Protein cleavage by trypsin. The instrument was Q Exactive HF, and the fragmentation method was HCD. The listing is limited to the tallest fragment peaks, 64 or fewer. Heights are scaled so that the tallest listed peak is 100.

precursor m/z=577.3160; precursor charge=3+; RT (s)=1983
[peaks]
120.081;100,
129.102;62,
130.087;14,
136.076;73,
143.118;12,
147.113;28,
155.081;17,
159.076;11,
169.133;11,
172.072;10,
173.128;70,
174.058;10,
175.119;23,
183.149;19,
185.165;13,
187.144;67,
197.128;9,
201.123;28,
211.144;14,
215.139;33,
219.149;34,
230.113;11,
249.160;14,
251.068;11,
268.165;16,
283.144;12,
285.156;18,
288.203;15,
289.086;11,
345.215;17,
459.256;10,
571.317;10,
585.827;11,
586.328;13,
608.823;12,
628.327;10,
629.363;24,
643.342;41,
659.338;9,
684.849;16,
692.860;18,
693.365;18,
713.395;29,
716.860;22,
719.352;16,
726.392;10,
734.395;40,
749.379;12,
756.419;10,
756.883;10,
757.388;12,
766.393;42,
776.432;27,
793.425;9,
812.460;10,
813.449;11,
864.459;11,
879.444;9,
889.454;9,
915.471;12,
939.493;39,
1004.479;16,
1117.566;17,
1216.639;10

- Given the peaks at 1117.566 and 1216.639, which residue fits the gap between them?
  The difference is 99.073, which corresponds to valine (V), residue mass 99.068.

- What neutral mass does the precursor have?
  In daltons, 1728.926, from (m/z − 1.00728) × 3.

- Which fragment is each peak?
  120.081 immonium F | 129.102 y1-H2O | 130.087 y1-NH3 | 136.076 immonium Y | 147.113 y1 | 219.149 a2 | 268.165 int. GPI | 608.823 y10++ | 726.392 y6 | 889.454 y7 | 1004.479 y8 | 1117.566 y9 | 1216.639 y10

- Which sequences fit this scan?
  1. VFGPIVIDYHQVQSK (confidence 99%)

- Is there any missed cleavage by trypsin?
  Missed sites: 0.